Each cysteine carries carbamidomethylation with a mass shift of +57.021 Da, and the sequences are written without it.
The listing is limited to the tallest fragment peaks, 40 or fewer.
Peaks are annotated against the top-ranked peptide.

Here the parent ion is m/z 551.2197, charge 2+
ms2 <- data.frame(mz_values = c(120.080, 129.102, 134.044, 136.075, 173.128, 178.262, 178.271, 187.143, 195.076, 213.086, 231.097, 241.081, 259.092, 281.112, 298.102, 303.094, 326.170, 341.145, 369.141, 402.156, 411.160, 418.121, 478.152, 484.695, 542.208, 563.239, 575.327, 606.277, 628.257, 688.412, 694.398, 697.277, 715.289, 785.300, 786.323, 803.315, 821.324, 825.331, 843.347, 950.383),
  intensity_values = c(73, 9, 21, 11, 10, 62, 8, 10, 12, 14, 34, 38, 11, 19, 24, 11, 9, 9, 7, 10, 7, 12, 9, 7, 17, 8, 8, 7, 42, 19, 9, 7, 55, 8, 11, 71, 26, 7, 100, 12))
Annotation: y7 843.347, b2 +EE 259.092, y7-H2O 825.331, b2-H2O 241.081, a2 231.097, prec-H2O(2+) 542.208
Sequence: EEMDHAPLC 60%

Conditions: Experimental condition: organism: Papio (baboon). The digesting enzyme was trypsin. Run on Orbitrap Fusion Lumos, fragmented with HCD.